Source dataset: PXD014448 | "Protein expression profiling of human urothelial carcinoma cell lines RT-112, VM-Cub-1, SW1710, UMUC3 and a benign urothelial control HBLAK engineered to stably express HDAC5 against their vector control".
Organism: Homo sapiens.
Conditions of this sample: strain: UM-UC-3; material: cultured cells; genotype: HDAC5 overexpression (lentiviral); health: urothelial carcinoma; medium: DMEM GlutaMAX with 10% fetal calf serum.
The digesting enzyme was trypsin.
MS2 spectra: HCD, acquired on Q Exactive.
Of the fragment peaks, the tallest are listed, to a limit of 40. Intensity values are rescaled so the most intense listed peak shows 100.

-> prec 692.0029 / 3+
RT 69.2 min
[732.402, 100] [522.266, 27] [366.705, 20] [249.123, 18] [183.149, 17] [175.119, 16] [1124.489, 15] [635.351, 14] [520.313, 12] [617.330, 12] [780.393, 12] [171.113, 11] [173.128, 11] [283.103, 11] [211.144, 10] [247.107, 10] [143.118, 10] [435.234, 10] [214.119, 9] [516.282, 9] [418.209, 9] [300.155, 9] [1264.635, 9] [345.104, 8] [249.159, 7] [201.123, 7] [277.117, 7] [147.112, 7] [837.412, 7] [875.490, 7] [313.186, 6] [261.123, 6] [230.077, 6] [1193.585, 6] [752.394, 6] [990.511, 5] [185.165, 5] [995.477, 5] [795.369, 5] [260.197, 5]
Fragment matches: y1 (147.112); y2 (260.197); y4 (520.313); y6 (795.369); b2 (171.113); b3 (300.155); b9 (995.477); y5-H2O (617.330); a2 (143.118)
Putative peptide: GLELQPQDNNGLC[+57.0215]DPYIK
Match confidence: near certain, 99%
Mods: carbamidomethylation on C13
Mass error: +1.5 ppm
Intensity explained: 16%
Bonds covered: 7 of 17
Measured neutral mass: 2072.987 Da